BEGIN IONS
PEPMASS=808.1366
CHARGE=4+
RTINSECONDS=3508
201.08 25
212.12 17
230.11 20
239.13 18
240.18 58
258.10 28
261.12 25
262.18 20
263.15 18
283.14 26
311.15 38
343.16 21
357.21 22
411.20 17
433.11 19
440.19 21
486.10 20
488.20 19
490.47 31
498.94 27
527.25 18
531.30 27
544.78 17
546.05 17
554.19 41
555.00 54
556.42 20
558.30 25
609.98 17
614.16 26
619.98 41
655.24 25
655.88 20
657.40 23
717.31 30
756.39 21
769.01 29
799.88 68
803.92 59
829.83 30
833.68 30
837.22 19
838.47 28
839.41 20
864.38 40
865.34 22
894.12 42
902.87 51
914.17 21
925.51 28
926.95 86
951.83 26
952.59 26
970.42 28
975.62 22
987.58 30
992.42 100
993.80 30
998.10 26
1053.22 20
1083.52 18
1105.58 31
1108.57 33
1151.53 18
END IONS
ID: QQAESSDHNQMAVQEVNDLIQFADRLDK, probability 0.99
Elemental formula: C134H213N41O50S | Calculated monoisotopic mass: 3228.5106 Da | Mass error: +2.1 ppm | Bond coverage: 11 of 27 | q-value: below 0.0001 | Source protein: Uncharacterized protein YaaN (yaaN, P37535) | Position in protein: 207-234 | Neutral mass: 3228.517 Da
Annotation:
m/z 531.30: y4
m/z 717.31: y6
m/z 864.38: y7
m/z 992.42: y8
m/z 1105.58: y9
m/z 609.98: y10²⁺
m/z 838.47: y14²⁺
m/z 902.87: y15²⁺
m/z 951.83: y16²⁺
m/z 987.58: y17²⁺
m/z 1053.22: y18²⁺
m/z 357.21: y3-H2O
m/z 239.13: b2-H2O
m/z 440.19: b4-NH3
m/z 614.16: b6-NH3
m/z 803.92: precursor-H2O⁴⁺
m/z 865.34: y7 isotope

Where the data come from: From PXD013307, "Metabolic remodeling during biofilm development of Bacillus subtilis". Organism(s): Bacillus subtilis subsp. subtilis NCIB 3610 = ATCC 6051 = DSM 10. The sample: strain: NCIB 3610; material: pellicle biofilm cells; time: 32 h. Protein digestion was performed with trypsin. Fragmentation method: HCD. MS2 resolution: low (0.5 m/z tolerance).